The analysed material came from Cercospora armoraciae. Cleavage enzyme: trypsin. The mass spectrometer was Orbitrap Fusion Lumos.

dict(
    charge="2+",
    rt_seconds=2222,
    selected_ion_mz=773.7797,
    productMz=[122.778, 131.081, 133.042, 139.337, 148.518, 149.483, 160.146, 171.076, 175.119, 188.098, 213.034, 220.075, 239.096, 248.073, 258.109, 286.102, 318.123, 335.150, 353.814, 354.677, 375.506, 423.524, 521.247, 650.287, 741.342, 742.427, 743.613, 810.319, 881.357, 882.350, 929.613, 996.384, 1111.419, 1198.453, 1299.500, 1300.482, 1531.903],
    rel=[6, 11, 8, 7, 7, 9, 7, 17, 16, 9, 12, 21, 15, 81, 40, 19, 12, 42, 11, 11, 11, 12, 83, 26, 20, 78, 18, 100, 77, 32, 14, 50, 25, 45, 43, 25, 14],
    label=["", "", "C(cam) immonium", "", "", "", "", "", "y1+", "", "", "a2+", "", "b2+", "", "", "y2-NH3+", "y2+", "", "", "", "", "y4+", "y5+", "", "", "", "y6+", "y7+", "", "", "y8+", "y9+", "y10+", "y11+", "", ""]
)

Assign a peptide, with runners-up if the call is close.
1) SC[Carbamidomethyl]TSDDAC[Carbamidomethyl]ESVC[Carbamidomethyl]R - 99%

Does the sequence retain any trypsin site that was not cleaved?
Zero.